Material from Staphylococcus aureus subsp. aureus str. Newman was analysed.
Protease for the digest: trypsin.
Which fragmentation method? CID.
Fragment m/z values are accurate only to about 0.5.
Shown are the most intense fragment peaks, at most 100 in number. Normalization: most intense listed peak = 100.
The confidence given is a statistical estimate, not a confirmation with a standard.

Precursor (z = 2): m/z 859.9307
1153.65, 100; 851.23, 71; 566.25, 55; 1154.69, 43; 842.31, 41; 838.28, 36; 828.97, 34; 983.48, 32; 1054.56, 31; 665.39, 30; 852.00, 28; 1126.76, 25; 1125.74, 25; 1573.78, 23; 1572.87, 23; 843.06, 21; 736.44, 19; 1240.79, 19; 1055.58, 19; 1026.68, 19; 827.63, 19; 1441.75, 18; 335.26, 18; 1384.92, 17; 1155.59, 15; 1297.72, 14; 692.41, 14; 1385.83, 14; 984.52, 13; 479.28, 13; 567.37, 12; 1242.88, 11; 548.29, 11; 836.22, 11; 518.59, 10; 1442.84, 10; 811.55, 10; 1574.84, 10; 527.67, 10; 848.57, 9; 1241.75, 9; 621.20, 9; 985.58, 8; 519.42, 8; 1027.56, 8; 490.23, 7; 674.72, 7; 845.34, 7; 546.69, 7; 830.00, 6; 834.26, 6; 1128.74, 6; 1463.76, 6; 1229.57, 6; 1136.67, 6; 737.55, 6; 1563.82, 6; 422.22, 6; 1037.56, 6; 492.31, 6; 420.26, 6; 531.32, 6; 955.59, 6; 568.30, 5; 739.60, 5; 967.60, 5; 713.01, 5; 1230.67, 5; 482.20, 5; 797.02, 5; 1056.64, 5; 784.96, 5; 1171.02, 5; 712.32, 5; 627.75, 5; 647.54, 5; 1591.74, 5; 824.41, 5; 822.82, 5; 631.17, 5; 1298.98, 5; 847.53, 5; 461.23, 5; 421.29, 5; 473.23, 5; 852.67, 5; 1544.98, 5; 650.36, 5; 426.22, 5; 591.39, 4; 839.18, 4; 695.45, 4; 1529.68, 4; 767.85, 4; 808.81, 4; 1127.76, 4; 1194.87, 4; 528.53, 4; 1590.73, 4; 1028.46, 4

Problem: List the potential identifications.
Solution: RVAYTTYQAVSGSGMK, 0.99

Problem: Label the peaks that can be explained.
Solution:
335.26  y3
422.22  y4
461.23  y5-H2O
473.23  b4-NH3
479.28  y5
490.23  b4
548.29  y6-H2O
566.25  y6
567.37  y6 isotope
591.39  b5
665.39  y7
692.41  b6
736.44  y8
737.55  y8 isotope
847.53  y9-NH3
851.23  precursor-H2O++
955.59  a8
983.48  b8
984.52  b8 isotope
1037.56  b9-NH3
1054.56  b9
1055.58  b9 isotope
1128.74  y11
1136.67  b10-NH3
1153.65  b10
1154.69  b10 isotope
1229.57  y12
1230.67  y12 isotope
1240.79  b11
1241.75  b11 isotope
1297.72  b12
1441.75  b14
1442.84  b14 isotope
1463.76  y14
1572.87  b15
1573.78  b15 isotope

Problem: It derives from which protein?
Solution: Aspartate-semialdehyde dehydrogenase (asd, A0A0H3KGC8), residues 146 to 161.